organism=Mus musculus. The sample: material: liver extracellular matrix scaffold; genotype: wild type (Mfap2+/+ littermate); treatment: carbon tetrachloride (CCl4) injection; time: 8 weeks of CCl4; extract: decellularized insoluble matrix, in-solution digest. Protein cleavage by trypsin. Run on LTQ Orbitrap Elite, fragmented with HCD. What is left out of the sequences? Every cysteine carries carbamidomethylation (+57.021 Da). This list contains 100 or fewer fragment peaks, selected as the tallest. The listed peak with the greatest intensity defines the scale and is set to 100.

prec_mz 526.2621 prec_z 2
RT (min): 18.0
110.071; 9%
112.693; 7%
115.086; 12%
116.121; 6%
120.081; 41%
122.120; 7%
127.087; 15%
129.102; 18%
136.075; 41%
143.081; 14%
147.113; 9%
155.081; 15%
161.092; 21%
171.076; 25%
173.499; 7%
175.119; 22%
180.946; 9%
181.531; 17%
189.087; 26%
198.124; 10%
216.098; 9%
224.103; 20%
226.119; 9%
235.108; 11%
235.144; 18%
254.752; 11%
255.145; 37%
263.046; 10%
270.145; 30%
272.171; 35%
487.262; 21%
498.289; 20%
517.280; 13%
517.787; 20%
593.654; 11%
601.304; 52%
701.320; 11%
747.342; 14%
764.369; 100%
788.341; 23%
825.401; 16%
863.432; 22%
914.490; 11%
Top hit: TSVYNSQPR 99%
Modifications: none | Chemical formula: C44H70N14O16 | Precursor error: +0.2 ppm | Matched intensity: 55% | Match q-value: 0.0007 | Neutral mass: 1050.510 Da | Residues the ladder does not order: T1-S2, S6-Q7
Identified fragments:
136.08  imm. Y
161.09  a(2)+
171.08  b(2)-H2O+
175.12  y(1)+
189.09  b(2)+
198.12  internal QP-CO
216.10  internal SQ
226.12  internal QP
255.15  y(2)-NH3+
270.15  b(3)-H2O+
272.17  y(2)+
487.26  y(4)+
601.30  y(5)+
747.34  y(6)-NH3+
764.37  y(6)+
863.43  y(7)+